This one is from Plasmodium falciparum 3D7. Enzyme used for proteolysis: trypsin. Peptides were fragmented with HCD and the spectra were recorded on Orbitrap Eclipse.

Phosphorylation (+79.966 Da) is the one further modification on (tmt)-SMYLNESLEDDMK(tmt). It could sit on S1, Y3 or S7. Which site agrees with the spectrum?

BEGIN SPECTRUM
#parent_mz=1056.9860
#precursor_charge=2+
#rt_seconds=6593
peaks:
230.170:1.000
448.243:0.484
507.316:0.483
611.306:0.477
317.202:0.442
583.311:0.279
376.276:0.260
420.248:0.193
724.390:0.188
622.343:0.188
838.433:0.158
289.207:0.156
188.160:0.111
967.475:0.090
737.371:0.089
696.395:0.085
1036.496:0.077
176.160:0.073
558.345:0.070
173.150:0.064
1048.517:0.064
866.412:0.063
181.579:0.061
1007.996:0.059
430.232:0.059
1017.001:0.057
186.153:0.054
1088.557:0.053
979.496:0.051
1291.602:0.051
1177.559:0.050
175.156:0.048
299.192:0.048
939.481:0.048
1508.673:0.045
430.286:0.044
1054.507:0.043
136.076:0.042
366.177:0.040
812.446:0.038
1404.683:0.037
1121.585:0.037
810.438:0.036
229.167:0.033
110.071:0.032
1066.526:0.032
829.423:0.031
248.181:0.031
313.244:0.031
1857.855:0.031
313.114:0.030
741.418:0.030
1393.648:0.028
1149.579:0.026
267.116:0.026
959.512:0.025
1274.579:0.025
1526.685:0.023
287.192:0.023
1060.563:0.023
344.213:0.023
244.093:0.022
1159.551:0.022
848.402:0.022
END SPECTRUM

site: S7 | peptide: (tmt)-SMYLNES(ph)LEDDMK(tmt). There is a fit between b(3) at 611.306, b(4) at 724.390 and b(5) at 838.433 and S7, and none between b(3) at 611.306, b(4) at 724.390 and b(5) at 838.433 and Y3. b(1) at 317.202, b(2) at 448.243 and b(3) at 611.306 will fit S7 but will not fit S1.

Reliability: confident
Labelled peaks: 136.076 [imm(Y)] | 230.170 [tag ion] | 244.093 [int NE] | 289.207 [a(1)] | 317.202 [b(1)] | 376.276 [y(1)] | 420.248 [a(2)] | 430.232 [b(2)-18] | 448.243 [b(2)] | 507.316 [y(2)] | 583.311 [a(3)] | 611.306 [b(3)] | 622.343 [y(3)] | 696.395 [a(4)] | 724.390 [b(4)] | 737.371 [y(4)] | 810.438 [a(5)] | 838.433 [b(5)] | 848.402 [y(5)-18] | 866.412 [y(5)] | 939.481 [a(6)] | 967.475 [b(6)] | 979.496 [y(6)] | 1007.996 [precursor-98(2+)] | 1036.496 [b(7)-98] | 1048.517 [y(7)-98] | 1149.579 [b(8)-98] | 1177.559 [y(8)-98] | 1291.602 [y(9)-98] | 1393.648 [b(10)-98] | 1404.683 [y(10)-98] | 1508.673 [b(11)-98]